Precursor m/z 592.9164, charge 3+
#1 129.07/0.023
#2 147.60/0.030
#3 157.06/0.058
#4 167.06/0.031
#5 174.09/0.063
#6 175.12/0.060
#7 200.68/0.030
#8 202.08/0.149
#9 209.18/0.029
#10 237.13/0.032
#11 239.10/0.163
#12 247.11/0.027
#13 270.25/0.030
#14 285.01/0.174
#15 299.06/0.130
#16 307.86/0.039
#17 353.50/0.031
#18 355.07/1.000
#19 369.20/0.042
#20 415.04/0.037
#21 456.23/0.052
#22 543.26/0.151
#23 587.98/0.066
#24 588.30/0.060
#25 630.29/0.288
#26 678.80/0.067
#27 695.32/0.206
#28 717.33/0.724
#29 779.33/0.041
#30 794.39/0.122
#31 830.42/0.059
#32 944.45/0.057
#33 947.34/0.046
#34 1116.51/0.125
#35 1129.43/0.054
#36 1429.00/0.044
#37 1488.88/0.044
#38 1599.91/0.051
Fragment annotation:
175.12	y1 +R
369.20	y3 +GH
456.23	y4 +S
543.26	y5 +S
630.29	y6 +S
717.33	y7 +S
830.42	y8 +I
944.45	y9 +N
1116.51	y11 +GN[+0.9840]
202.08	b2 +NS
947.34	b9
678.80	y13-NH3++
779.33	y15-H2O++
1129.43	b11-H2O
174.09	a2
First choice: NSSDQEGN[+0.9840]NISSSSGHR
Assignment confidence: 85%
Alternatives: NSSDQEGNN[+0.9840]ISSSSGHR (confidence 10%)
Localization is not certain.
Elemental formula: C66H105N25O33; Precursor mass error: -1.9 ppm; Share of listed intensity explained: 45%; Order taken from the database: N1-S2, S3-E6, G7-N8, G15-H16

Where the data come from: Taxonomy: Homo sapiens. Sample conditions: strain: U2OS; treatment: hydroxyurea; time: 24 h; extract: His10-SUMO-2 conjugate purification (denaturing). Protein digestion was performed with trypsin. For these spectra the fragmentation method was HCD.